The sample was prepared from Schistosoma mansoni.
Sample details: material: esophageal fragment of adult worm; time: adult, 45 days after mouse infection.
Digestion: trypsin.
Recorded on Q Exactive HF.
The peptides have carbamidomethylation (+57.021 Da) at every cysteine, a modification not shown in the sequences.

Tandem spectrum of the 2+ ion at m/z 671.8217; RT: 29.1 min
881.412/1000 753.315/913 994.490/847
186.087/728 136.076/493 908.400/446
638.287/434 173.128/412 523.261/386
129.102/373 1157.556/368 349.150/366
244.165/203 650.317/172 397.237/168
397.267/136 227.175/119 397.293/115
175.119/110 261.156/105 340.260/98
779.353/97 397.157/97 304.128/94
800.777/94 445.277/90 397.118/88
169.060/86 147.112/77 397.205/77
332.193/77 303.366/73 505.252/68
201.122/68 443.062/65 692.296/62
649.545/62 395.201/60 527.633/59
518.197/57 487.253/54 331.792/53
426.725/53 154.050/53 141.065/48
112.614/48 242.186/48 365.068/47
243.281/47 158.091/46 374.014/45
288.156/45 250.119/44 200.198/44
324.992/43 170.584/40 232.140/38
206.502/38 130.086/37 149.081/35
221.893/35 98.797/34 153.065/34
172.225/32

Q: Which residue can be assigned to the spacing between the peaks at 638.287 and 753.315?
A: Between the peaks lies a gap of 115.028, matching aspartate (D), for which the residue mass is 115.027.

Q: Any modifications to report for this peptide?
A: Nope.

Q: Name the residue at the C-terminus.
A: R = arginine.

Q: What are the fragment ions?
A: 175.119 = y1 +R, 232.140 = y2 +G, 395.201 = y3 +Y, 523.261 = y4 +Q, 638.287 = y5 +D, 753.315 = y6 +D, 881.412 = y7 +K, 994.490 = y8 +L, 1157.556 = y9 +Y, 186.087 = b2 +AN, 349.150 = b3 +Y, 505.252 = y4-H2O, 169.060 = b2-NH3, 158.091 = a2, 242.186 = LK internal, 136.076 = imm(Y)

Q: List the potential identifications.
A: {"ANYLKDDQYGR": "99%"}
Apparently also in the isolation window: SLSM[+15.9949]EEYDQPK [z=2] - 147.112 = y1, 201.122 = b2, 244.165 = y2, 288.156 = b3, 487.253 = y4, 650.317 = y5, 779.353 = y6, 908.400 = y7